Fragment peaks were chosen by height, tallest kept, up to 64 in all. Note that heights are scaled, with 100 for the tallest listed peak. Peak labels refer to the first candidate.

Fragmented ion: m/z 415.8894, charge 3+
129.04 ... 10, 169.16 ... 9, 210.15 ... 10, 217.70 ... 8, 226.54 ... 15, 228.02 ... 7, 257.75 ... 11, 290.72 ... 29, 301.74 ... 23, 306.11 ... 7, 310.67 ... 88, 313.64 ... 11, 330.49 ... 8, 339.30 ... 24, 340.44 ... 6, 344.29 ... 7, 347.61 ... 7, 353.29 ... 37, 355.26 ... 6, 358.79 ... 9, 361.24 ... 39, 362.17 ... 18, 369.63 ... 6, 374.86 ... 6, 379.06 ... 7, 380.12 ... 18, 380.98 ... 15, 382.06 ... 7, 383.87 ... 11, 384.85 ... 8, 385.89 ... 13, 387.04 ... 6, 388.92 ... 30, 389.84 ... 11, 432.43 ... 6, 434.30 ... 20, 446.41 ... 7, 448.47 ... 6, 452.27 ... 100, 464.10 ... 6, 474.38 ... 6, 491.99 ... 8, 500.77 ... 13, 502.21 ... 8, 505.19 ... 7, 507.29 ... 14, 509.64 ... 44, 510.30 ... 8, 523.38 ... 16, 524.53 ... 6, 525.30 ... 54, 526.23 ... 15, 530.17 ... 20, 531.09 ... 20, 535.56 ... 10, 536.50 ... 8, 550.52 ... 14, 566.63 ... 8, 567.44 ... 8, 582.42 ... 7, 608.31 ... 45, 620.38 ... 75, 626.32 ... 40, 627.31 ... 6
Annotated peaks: 355.26 y3 +AHK | 452.27 y4 +P | 523.38 y5 +A | 620.38 y6 +P | 310.67 y6 2+ | 361.24 y7 2+ +T | 509.64 y10 2+ +PAE | 525.30 b5 | 626.32 b6 +T | 313.64 b6 2+ | 446.41 b9 2+ +PAP | 550.52 b11 2+ +AH | 434.30 y4-H2O | 210.15 b2-H2O | 507.29 b5-H2O | 608.31 b6-H2O | 353.29 b7-H2O 2+ | 524.53 y5 13C | 526.23 b5 13C | 627.31 b6 13C
Best hit: (fo)-AKPAETPAPAHK - likely; AK(fo)PAETPAPAHK - unlikely
Positional isomers that this scan does not fully resolve.
Precursor neutral mass: 1244.646 Da

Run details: The study's record names Mus musculus and Rattus norvegicus. Conditions of this sample: method: Orbitrap Elite, nanoLC-MS/MS, CID top-10, positive; genotype: wild type; treatment: affinity purification with anti-GluA1-4 antibody mix. Proteins were proteolysed with trypsin. Method used for fragmentation: CID. Fragment m/z values are accurate only to about 0.5.